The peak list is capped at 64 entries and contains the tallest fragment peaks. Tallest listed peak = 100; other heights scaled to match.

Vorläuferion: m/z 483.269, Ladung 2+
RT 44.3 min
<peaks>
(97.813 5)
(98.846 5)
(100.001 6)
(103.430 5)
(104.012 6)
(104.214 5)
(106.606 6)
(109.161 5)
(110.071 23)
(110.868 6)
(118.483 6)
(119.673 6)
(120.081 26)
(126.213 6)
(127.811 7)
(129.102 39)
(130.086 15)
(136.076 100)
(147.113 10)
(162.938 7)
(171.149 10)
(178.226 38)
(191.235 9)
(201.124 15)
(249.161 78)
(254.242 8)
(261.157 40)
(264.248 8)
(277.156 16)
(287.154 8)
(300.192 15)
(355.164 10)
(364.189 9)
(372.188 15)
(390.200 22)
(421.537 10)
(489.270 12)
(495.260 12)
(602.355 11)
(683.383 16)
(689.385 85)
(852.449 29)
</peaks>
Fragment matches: [(129.102, "y(1)-H2O"), (130.086, "y(1)-NH3"), (136.076, "imm. Y"), (147.113, "y(1)"), (201.124, "int. SL"), (249.161, "a(2)"), (261.157, "y(2)"), (277.156, "b(2)"), (300.192, "int. SLV"), (364.189, "b(3)"), (372.188, "y(3)-H2O"), (390.200, "y(3)"), (489.270, "y(4)"), (602.355, "y(5)"), (689.385, "y(6)"), (852.449, "y(7)")]
Assignment: LYSLVENK, probability 0.99
Modifications: none | Source protein: Eukaryotic translation initiation factor 3 subunit A (PBANKA_1428700, A0A509AUK4) | Organism: Plasmodium berghei | Observed mass: 964.523 Da | Order taken from the database: none

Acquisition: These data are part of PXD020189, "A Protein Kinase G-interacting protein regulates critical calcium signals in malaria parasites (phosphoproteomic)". Sample source (organism): Plasmodium berghei ANKA. The study examines how the cGMP-dependent protein kinase PKG controls calcium signals in malaria parasites through its partner protein ICM1. Phosphoproteomic analysis in Plasmodium berghei gametocytes maps a densely phosphorylated ICM1 region whose phosphorylation depends on PKG activity. Sample details: strain: ANKA. The enzyme used for digestion was trypsin. The mass spectrometer used for acquisition was Orbitrap Fusion Lumos.